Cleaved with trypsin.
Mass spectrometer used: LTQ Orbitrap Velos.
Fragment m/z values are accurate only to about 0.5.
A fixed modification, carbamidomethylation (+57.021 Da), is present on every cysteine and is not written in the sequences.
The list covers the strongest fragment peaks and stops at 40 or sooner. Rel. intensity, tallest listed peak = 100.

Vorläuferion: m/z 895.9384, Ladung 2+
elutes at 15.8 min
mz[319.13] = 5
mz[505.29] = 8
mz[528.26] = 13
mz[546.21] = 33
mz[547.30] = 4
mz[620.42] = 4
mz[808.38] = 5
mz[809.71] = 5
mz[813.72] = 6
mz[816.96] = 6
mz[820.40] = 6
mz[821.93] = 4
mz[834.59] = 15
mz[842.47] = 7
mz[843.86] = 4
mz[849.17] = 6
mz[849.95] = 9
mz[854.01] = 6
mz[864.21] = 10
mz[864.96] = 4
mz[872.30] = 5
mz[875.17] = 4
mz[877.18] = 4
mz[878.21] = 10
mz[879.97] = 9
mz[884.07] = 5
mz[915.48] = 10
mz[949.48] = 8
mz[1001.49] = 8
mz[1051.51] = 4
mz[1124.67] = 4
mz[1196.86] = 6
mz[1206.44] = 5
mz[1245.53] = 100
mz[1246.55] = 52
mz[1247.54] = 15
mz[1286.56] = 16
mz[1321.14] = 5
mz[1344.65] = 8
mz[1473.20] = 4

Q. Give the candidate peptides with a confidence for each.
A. SACKVPAQESLDVSGSR (0.99)

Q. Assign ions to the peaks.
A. 1245.53 y12; 1246.55 y12 isotope; 546.21 b5; 1286.56 b12; 528.26 b5-H2O; 505.29 y5; 949.48 y9; 1344.65 y13; 842.47 b8; 820.40 y8; 816.96 y15 2+; 547.30 b5 isotope; 620.42 y6

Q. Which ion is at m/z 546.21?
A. mz=546.21; ion=b5; description=the first 5 residues (SACKV), charge 1+

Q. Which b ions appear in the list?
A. b5, b8 and b12.

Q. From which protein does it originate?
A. Cyclin-dependent kinase inhibitor 1B (Cdkn1b, A0ABK0LCD0), residues 112 to 128.